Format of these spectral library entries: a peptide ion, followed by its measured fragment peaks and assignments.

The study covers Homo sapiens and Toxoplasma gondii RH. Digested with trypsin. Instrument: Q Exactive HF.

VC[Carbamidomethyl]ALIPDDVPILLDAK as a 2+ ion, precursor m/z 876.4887
211.145 1 internal IP
232.075 1 internal C[Carbamidomethyl]A
240.135 4
260.107 4 b2+
324.229 3 internal LIP
328.115 3 internal PDD
331.144 19 b3+
345.160 10 internal C[Carbamidomethyl]AL
357.252 2
386.214 1
399.190 4
416.233 5 a4+
427.183 5 internal PDDV
430.251 2
437.314 2 internal PILL
444.227 8 b4+
446.270 1
458.247 4 internal C[Carbamidomethyl]ALI
512.290 2
520.240 2
524.239 3 internal PDDVP
529.318 2
540.265 2
552.340 7 internal PILLD
559.350 5 y5+
575.242 2
609.328 2
637.319 5 internal PDDVPI
651.326 1
653.346 2
678.384 2
722.409 4
750.405 7
755.458 1
769.484 34 y7+
835.490 3
863.492 6
868.561 7 y8+
978.519 7
983.578 7 y9+
989.563 6
995.492 4
1013.510 3
1049.554 3
1066.529 4
1098.608 3 y10+
1195.659 100 y11+
1308.733 9 y12+
1392.804 10
Estimated confidence: almost certain